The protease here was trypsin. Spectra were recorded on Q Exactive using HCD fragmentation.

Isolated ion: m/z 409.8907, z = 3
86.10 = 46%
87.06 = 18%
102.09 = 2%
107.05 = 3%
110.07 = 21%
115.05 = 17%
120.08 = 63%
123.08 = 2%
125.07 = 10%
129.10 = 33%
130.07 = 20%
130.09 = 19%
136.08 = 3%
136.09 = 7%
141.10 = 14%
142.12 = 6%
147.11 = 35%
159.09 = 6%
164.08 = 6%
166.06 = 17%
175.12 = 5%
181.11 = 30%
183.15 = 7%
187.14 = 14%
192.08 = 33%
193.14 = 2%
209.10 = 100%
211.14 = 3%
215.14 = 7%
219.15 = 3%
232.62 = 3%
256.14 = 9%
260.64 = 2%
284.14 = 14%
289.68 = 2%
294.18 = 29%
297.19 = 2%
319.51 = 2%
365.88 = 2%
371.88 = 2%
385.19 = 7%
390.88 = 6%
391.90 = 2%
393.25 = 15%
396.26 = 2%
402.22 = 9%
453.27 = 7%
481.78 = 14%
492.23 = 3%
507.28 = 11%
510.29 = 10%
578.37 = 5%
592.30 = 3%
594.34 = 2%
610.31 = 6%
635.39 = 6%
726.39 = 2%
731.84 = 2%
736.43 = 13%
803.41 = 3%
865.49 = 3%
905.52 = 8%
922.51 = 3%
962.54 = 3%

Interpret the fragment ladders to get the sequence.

Given a precursor m/z of 409.8907 and a charge of 3+, the neutral mass equals 1226.650 Da.

y series, C-terminal end first, starting from the mass of water plus a proton (19.018):
y1 147.11: +128.09 = K
y2 294.18: +147.07 = F
y3 393.25: +99.07 = V
y(n) 635.39: +242.14 = possibly E + L/I, or K + N
y(n) 736.43: +101.04 = T
y(n) 922.51: +186.08 = W
Final y -> MH+: 305.15 = a gap of unknown composition

b ions read from the N-terminal end; the starting point is a proton (1.007):
b2 209.10: +208.09 = possibly A + H
b4 492.23: +283.13 = possibly P + W

Between the cleavages of b 209.10 and y 922.51, by the precursor mass: 97.05 = P

These singly charged ions give only part of the sequence: [208.09]PWT[242.14]VFK.

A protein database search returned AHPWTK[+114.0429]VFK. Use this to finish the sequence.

208.09 Da is AH, whose residues add up to 208.096.
242.14 Da is K[+114.0429], whose residues add up to 242.138.
Its calculated mass is 1226.656 Da, and the precursor gives 1226.650.

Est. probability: 99%
Matched peaks: immonium H = 110.07, immonium F = 120.08, y1-H2O = 129.10, y1-NH3 = 130.09, y1 = 147.11, immonium W = 159.09, a2 = 181.11, b2 = 209.10, int. PW-CO = 256.14, int. PW = 284.14, y2 = 294.18, int. PWT = 385.19, y3 = 393.25, b4 = 492.23, y7^2 = 510.29, y4 = 635.39, y5 = 736.43, y6 = 922.51